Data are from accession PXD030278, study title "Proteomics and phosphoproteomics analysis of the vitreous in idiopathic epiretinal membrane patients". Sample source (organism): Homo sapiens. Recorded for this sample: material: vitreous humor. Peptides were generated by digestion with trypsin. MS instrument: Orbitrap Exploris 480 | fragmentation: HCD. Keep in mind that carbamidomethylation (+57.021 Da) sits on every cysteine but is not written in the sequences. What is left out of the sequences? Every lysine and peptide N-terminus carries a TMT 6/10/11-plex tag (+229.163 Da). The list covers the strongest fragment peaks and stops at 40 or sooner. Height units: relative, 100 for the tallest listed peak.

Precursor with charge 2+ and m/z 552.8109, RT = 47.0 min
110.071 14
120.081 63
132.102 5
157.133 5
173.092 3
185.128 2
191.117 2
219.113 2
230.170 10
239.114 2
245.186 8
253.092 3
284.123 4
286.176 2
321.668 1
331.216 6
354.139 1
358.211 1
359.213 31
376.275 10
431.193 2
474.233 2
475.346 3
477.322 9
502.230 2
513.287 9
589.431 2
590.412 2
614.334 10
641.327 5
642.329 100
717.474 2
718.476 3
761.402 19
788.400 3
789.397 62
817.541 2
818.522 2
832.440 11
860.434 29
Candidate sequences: {"EPGEFALL": "99%"}
Intensity explained: 84%
Cleavages seen: 6 of 7
Protein: Beta-1,4-glucuronyltransferase 1 (B4GAT1, O43505)
Residues: 172-179
Termini: one end was not made by the enzyme
Order not shown by the fragments: P2-G3
Annotated peaks: imm F = 120.081, y(1) = 132.102, int. AL-CO = 157.133, int. AL = 185.128, int. FA-CO = 191.117, int. FA = 219.113, tag ion = 230.170, y(2) = 245.186, int. PGE = 284.123, a(1) = 331.216, b(1) = 359.213, int. PGEF = 431.193, int. PGEFA = 502.230, b(3) = 513.287, a(4) = 614.334, b(4) = 642.329, a(5) = 761.402, b(5) = 789.397, a(6) = 832.440, b(6) = 860.434